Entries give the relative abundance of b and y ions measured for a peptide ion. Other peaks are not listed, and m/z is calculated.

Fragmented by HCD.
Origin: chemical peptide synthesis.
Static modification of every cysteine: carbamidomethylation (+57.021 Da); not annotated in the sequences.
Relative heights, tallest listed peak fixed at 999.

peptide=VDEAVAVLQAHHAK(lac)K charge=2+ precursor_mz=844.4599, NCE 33
'215.1026': 343 (b2+)
'344.1452': 386 (b3+)
'347.2289': 136 (y2+)
'415.1823': 752 (b4+)
'418.2660': 108 (y3+)
'514.2507': 154 (b5+)
'555.3250': 319 (y4+)
'585.2878': 275 (b6+)
'587.8382': 106 (y10++)
'637.3724': 110 (y11++)
'684.3563': 133 (b7+)
'692.3839': 216 (y5+)
'763.4210': 270 (y6+)
'891.4796': 261 (y7+)
'1004.5636': 712 (y8+)
'1103.6320': 420 (y9+)
'1174.6691': 999 (y10+)
'1270.6538': 100 (b12+)
'1273.7375': 162 (y11+)

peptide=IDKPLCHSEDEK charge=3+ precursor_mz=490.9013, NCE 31
'147.1128': 999 (y1+)
'229.1183': 125 (b2+)
'276.1554': 283 (y2+)
'357.2133': 16 (b3+)
'372.6616': 11 (y6++)
'391.1823': 32 (y3+)
'452.6769': 14 (y7++)
'454.2660': 23 (b4+)
'476.2395': 23 (b8++)
'509.2189': 25 (y8++)
'540.7607': 15 (b9++)
'557.7453': 281 (y9++)
'598.2742': 39 (b10++)
'607.2570': 70 (y5+)
'621.7928': 174 (y10++)
'662.7955': 11 (b11++)
'679.3063': 100 (y11++)
'727.3807': 7 (b6+)
'744.3159': 65 (y6+)
'904.3465': 50 (y7+)
'1017.4306': 23 (y8+)
'1114.4834': 79 (y9+)

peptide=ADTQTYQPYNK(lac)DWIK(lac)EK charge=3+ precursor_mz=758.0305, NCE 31
'147.1128': 410 (y1+)
'187.0713': 86 (b2+)
'276.1554': 522 (y2+)
'388.2211': 285 (y5++)
'416.1776': 127 (b4+)
'476.2715': 999 (y3+)
'517.2253': 217 (b5+)
'589.3555': 647 (y4+)
'602.8140': 139 (y8++)
'680.2886': 246 (b6+)
'684.3457': 64 (y9++)
'732.8721': 653 (y10++)
'775.4349': 380 (y5+)
'808.3472': 338 (b7+)
'890.4618': 956 (y6+)
'905.4000': 43 (b8+)
'1068.4633': 31 (b9+)
'1090.5779': 109 (y7+)
'1204.6208': 478 (y8+)
'1367.6842': 46 (y9+)
'1464.7369': 83 (y10+)

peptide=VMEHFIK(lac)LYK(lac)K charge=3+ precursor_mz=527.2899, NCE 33
'147.1128': 404 (y1+)
'249.1125': 220 (b4++)
'312.1918': 136 (y4++)
'347.2289': 880 (y2+)
'497.2177': 250 (b4+)
'510.2922': 999 (y3+)
'610.8555': 598 (y8++)
'623.3763': 809 (y4+)
'644.2861': 433 (b5+)
'675.3768': 97 (y9++)
'740.8970': 463 (y10++)
'757.3702': 329 (b6+)
'823.4924': 673 (y5+)
'936.5764': 523 (y6+)
'957.4863': 139 (b7+)
'1083.6449': 568 (y7+)
'1220.7037': 74 (y8+)

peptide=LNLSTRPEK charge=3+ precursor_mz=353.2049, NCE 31
'147.1128': 332 (y1+)
'187.1077': 27 (y3++)
'228.1343': 428 (b2+)
'265.1583': 10 (y4++)
'276.1554': 6 (y2+)
'315.6821': 72 (y5++)
'343.2032': 3 (b6++)
'359.1981': 472 (y6++)
'373.2082': 164 (y3+)
'415.7402': 619 (y7++)
'456.2509': 11 (b8++)
'472.7616': 430 (y8++)
'529.2980': 48 (b5+)
'529.3093': 48 (y4+)
'630.3569': 324 (y5+)
'717.3890': 999 (y6+)
'830.4730': 44 (y7+)

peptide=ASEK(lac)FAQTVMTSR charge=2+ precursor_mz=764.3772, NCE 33
'159.0764': 41 (b2+)
'175.1190': 143 (y1+)
'262.1510': 98 (y2+)
'288.1190': 47 (b3+)
'363.1987': 140 (y3+)
'488.2351': 127 (b4+)
'494.2391': 223 (y4+)
'593.3076': 138 (y5+)
'620.8214': 26 (y10++)
'635.3035': 45 (b5+)
'694.3552': 400 (y6+)
'822.4138': 428 (y7+)
'893.4509': 983 (y8+)
'1040.5193': 999 (y9+)
'1240.6354': 236 (y10+)
'1369.6780': 37 (y11+)

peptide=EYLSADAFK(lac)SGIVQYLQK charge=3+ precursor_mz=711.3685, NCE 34
'147.1128': 427 (y1+)
'275.1714': 260 (y2+)
'293.1132': 421 (b2+)
'388.2554': 259 (y3+)
'406.1973': 55 (b3+)
'551.3188': 475 (y4+)
'679.3774': 430 (y5+)
'750.3304': 135 (b7+)
'778.4457': 857 (y6+)
'891.5298': 172 (y7+)
'897.3989': 68 (b8+)
'929.4671': 97 (b16++)
'948.5513': 484 (y8+)
'1035.5834': 999 (y9+)
'1235.6995': 174 (y10+)

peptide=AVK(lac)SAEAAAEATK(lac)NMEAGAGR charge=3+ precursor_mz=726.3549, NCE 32
'171.1128': 176 (b2+)
'175.1190': 479 (y1+)
'232.1404': 410 (y2+)
'303.1775': 106 (y3+)
'360.1990': 474 (y4+)
'365.1925': 28 (b7++)
'371.2289': 484 (b3+)
'400.7111': 145 (b8++)
'403.1847': 14 (y8++)
'431.2361': 718 (y5+)
'436.2296': 165 (b9++)
'500.7509': 38 (b10++)
'503.2427': 102 (y9++)
'536.2695': 16 (b11++)
'553.7666': 40 (y10++)
'560.2787': 622 (y6+)
'658.3406': 216 (b6+)
'691.3192': 277 (y7+)
'729.3777': 255 (b7+)
'760.3621': 28 (y15++)
'800.4149': 368 (b8+)
'805.3621': 999 (y8+)
'860.4020': 6 (y17++)
'871.4520': 161 (b9+)
'1000.4946': 90 (b10+)
'1003.9760': 60 (y19++)
'1005.4782': 365 (y9+)
'1053.5103': 31 (y20++)
'1071.5317': 43 (b11+)
'1106.5259': 527 (y10+)
'1172.5793': 13 (b12+)
'1177.5630': 117 (y11+)
'1306.6056': 103 (y12+)
'1377.6427': 73 (y13+)
'1519.7169': 16 (y15+)

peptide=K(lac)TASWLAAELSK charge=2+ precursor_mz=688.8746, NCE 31
'147.1128': 525 (y1+)
'234.1448': 567 (y2+)
'302.1711': 806 (b2+)
'347.2289': 268 (y3+)
'373.2082': 661 (b3+)
'459.2582': 210 (y8++)
'460.2402': 256 (b4+)
'476.2715': 305 (y4+)
'515.7639': 7 (b9++)
'547.3086': 312 (y5+)
'572.3058': 42 (b10++)
'615.8219': 25 (b11++)
'618.3457': 748 (y6+)
'646.3195': 170 (b5+)
'731.4298': 640 (y7+)
'917.5091': 415 (y8+)
'1004.5411': 537 (y9+)
'1075.5782': 999 (y10+)
'1176.6259': 412 (y11+)

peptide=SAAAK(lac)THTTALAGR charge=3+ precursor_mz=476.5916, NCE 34
'159.0764': 964 (b2+)
'175.1190': 135 (y1+)
'230.1135': 208 (b3+)
'232.1404': 102 (y2+)
'303.1775': 214 (y3+)
'413.7301': 323 (y8++)
'416.2616': 194 (y4+)
'464.2540': 211 (y9++)
'487.2987': 277 (y5+)
'501.2667': 5 (b5+)
'563.2986': 41 (b11++)
'564.3120': 438 (y10++)
'588.3464': 577 (y6+)
'599.8306': 520 (y11++)
'635.3491': 630 (y12++)
'670.8677': 71 (y13++)
'689.3940': 999 (y7+)
'739.3734': 8 (b7+)
'826.4530': 772 (y8+)
'927.5007': 735 (y9+)
'1127.6167': 72 (y10+)
'1198.6538': 14 (y11+)